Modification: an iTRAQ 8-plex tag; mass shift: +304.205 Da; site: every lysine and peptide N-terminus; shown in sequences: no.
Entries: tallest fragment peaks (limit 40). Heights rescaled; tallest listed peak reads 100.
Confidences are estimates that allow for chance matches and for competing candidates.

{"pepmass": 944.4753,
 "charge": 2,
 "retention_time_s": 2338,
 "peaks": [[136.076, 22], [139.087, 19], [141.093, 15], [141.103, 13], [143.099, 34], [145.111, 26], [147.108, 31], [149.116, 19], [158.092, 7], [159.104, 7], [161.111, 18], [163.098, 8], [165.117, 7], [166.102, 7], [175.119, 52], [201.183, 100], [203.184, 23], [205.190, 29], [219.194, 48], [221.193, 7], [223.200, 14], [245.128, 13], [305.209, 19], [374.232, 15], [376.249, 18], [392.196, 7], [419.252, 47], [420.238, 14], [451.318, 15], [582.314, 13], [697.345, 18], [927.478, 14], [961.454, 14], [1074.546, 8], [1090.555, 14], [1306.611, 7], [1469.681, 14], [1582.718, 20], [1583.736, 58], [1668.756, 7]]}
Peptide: NYTMLYTPFFMR (0.99)
Mods: only the fixed ones
Chemical formula: C82[13C]7H130N19[15N]O21S2
Precursor mass error: -0.3 ppm
Intensity explained: 31%
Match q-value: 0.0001
From protein: Serine--tRNA ligase, cytoplasmic (A0A3Q1EGF7)
Species: Acanthochromis polyacanthus
Precursor neutral mass: 1886.936 Da
Annotated peaks:
136.076 → imm(Y)
158.092 → y1-NH3
175.119 → y1
305.209 → whole tag
392.196 → internal-PFF
419.252 → b1
582.314 → b2
697.345 → y5
927.478 → b5
961.454 → y7
1074.546 → y8
1090.555 → b6
1306.611 → y10
1469.681 → y11

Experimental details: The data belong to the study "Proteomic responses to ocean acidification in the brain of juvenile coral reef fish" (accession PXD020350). Organism of origin: Acanthochromis polyacanthus. The study examines how elevated CO2 (short-term, long-term developmental and inter-generational exposure) affects the brain proteome of 5-week-old juvenile spiny damselfish whose parents were either behaviourally sensitive or tolerant to elevated CO2. Pools of three brains per treatment and parental phenotype were labelled with iTRAQ 8-plex, giving two experiments (two family lines) each mixing four CO2 treatments for two parental phenotypes. Whole brain proteins from AllPrep flow-through, acetone precipitated, urea lysis, trypsin digestion, Sep-Pak desalting, iTRAQ 8-plex labelling of pooled samples, SCX fractionation into 15 fractions, nanoLC-MS/MS on Q Exactive HF, positive mode, top-10 HCD, three technical replicates. Peptides were generated by digestion with trypsin. MS/MS acquired on Q Exactive HF.